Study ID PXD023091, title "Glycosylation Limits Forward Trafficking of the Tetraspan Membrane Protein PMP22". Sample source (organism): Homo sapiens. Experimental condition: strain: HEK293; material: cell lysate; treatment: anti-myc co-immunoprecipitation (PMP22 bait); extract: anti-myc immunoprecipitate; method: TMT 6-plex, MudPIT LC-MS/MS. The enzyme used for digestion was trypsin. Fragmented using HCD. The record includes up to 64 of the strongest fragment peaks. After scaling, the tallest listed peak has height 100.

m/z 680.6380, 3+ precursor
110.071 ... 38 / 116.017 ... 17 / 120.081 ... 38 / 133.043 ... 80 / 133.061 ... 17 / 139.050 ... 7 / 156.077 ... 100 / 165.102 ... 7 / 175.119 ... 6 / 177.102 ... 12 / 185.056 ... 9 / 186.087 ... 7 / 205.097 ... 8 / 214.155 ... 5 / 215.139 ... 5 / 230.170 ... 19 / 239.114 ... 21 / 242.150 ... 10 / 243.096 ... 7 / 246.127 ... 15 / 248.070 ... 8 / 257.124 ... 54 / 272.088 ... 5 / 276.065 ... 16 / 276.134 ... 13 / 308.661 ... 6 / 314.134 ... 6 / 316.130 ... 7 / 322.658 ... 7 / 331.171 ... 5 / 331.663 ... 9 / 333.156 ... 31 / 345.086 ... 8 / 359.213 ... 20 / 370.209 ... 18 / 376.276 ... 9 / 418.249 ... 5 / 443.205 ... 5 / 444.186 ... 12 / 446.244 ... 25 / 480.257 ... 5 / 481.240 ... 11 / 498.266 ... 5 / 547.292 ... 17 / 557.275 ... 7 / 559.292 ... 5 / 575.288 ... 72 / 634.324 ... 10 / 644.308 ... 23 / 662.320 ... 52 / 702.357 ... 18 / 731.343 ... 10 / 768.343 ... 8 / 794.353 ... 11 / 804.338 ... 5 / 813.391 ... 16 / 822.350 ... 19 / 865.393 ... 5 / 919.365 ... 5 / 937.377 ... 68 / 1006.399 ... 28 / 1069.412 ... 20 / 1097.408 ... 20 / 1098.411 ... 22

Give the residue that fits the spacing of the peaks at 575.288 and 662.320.
For a gap of 87.032, the match is serine (S), with residue mass 87.032.

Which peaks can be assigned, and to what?
y1	156.077
y2	257.124
y3	370.209
y4	498.266
y6	702.357
b1	359.213
b2	446.244
b3	575.288
b4	662.320
b5	822.350
b6	937.377
b7	1097.408
y2-H2O	239.114
y4-H2O	480.257
y4-NH3	481.240
y7-NH3	813.391
b3-H2O	557.275
b4-H2O	644.308
b5-H2O	804.338
b6-H2O	919.365
a2	418.249
a3	547.292
a4	634.324
a5	794.353
a7	1069.412
int GF-CO	177.102
int QG	186.087
int GF	205.097
int LQ-CO	214.155
int LT	215.139
int LQ	242.150
int SC[+57.0215]	248.070
int C[+57.0215]D	276.065
int FQ	276.134
int QGF	333.156
immonium H	110.071
immonium F	120.081
immonium C(cam)	133.043
whole tag	230.170
b7 iso1	1098.411

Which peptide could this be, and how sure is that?
[+229.1629]-ESESC[+57.0215]DC[+57.0215]LQGFQLTH [99%]

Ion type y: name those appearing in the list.
y1, y2, y3, y4 and y6.

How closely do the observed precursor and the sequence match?
We calculate m/z 680.6382, so the error is -0.3 ppm.

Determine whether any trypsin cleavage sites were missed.
No missed cleavages.